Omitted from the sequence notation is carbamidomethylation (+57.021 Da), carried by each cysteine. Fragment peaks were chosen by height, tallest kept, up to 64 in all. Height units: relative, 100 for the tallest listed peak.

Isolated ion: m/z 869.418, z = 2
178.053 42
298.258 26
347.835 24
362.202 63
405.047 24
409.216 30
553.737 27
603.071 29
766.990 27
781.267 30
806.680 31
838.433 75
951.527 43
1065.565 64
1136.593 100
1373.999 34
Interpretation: VSDDNAANLSFEISQK
Estimated confidence: 90%
PTMs: none; Monoisotopic mass: 1736.8217 Da; Explained intensity: 52%; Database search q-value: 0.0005; Protein match: Ribonuclease Y (rny, A5FNQ7); Precursor neutral mass: 1736.821 Da; Order not fixed by the main ion series: V1-A6, S10-I13, S14-K16
Peak annotations: 362.202 -> y3; 838.433 -> y7; 951.527 -> y8; 1065.565 -> y9; 1136.593 -> y10

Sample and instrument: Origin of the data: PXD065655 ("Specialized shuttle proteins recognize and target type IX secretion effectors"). The sample comes from Flavobacterium johnsoniae. Cells cross-linked with DSSO, lysed in DDM, anti-GFP agarose pull-down, short SDS-PAGE stacking, in-gel trypsin digest; nanoLC C18 50 cm, Q Exactive Plus, data-dependent top-10 HCD, label-free quantification. Experimental condition: strain: CJ1827 (streptomycin-resistant derivative of ATCC 17061); material: cell lysate; medium: Casitone Yeast Extract (CYE); extract: anti-GFP co-immunoprecipitation after DSSO cross-linking. The protease here was trypsin. Run on Q Exactive Plus. Charge deconvolution was applied to those fragments whose charge was readable.